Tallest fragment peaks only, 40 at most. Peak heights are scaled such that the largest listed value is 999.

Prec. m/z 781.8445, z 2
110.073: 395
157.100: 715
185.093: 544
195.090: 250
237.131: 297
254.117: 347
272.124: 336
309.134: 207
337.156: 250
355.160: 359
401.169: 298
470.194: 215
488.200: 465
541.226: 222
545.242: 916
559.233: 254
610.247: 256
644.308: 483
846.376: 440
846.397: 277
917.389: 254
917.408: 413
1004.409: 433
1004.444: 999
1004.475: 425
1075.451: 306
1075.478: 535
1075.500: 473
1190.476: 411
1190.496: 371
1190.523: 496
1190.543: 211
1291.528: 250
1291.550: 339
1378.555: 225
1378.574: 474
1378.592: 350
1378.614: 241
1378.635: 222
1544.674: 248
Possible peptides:
- SPSTDASASDVHGNFA (prob. 99%)
Mods: none
Calculated monoisotopic mass: 1561.6645 Da
Cleavages seen: 9 of 15
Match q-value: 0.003
Fragment annotation:
  545.24 y5
  644.31 y6
  846.38 y8
  917.41 y9
  1004.44 y10
  1075.48 y11
  1190.50 y12
  1291.55 y13
  1378.59 y14
  185.09 b2
  272.12 b3
  488.20 b5
  559.23 b6
  254.12 b3-H2O
  355.16 b4-H2O
  470.19 b5-H2O
  541.23 b6-H2O
  157.10 a2
  195.09 internal HG
  237.13 internal VH
  309.13 internal HGN
  401.17 internal PSTD
  110.07 imm(H)

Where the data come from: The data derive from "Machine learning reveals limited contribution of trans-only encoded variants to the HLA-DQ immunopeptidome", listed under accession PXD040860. The sample was obtained from Homo sapiens. Recorded for this sample: run type: fraction series; strain: IHW09060; material: HLA-homozygous B lymphoblastoid cells; medium: RPMI with 15% fetal bovine serum and sodium pyruvate; extract: HLA-DQ-bound peptides (SPVL3 antibody affinity eluate); fraction: RP-HPLC fraction 17. Was there a digestion step? No, the peptides were measured without protease treatment. Analysis was carried out on TripleTOF 5600.